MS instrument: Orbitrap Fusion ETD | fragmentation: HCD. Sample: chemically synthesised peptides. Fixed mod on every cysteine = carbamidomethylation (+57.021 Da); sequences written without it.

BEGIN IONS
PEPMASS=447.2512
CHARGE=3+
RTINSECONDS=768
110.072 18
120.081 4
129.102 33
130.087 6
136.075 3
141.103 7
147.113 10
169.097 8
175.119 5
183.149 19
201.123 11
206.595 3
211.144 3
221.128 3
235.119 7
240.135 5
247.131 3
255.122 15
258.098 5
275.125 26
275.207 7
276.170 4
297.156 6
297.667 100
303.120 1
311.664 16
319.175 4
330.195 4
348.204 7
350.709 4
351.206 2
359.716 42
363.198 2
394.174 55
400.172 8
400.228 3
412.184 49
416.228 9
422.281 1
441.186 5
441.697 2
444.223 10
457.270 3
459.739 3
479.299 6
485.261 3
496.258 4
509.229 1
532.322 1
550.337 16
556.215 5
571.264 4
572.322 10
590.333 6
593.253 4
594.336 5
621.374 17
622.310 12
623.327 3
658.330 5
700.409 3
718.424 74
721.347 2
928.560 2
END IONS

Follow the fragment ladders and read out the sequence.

For precursor m/z 447.2512 and charge 3+: neutral mass 1338.732 Da.

y fragments, read from the C-terminus, starting with one water and one proton (19.018):
y1 147.113: +128.095 = K
y2 275.207: +128.094 = K
y3 422.281: +147.074 = F
y4 479.299: +57.018 = G
y5 550.337: +71.038 = A
y6 621.374: +71.037 = A
y7 718.424: +97.050 = P
y9 928.560: +210.136 = possibly L/I + P (order not shown)
From the final y ion to the full peptide (MH+): 411.18 = a stretch that the mass alone does not identify

Reading from the N-terminal end, the b series starts at a proton (1.007):
b2 275.125: +274.118 = perhaps H + H
b3 412.184: +137.059 = H

Sequence with mass gaps: [274.118 Da]H[210.136 Da]PAAGFKK.

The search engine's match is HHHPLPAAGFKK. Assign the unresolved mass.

The gap of 274.118 is HH, calculated 274.118.
The gap of 210.136 is PL, calculated 210.137.
Whole peptide: calculated 1338.731 Da, measured 1338.732.

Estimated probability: 99%
Annotation: y7 (718.424); b3-H2O (394.174); b3 (412.184); y7++ (359.716); y1-H2O (129.102); b2 (275.125); int. PL-CO (183.149); Imm-H (110.072); y6 (621.374); b5++ (311.664); y5 (550.337); b4++ (255.122); int. PAAGFK (572.322); int. PAAGF (444.223); y1 (147.113); int. PA (169.097); int. HPL (348.204); int. HP (235.119); y2 (275.207); int. PA-CO (141.103); y4 (479.299); y1-NH3 (130.087); int. PAAG (297.156); int. PAA (240.135); Imm-F (120.081); int. FK (276.170); int. PL (211.144); b3++ (206.595); int. HHPL (485.261); a2 (247.131); b9++ (459.739); y9 (928.560); y7-NH3++ (351.206); y3 (422.281)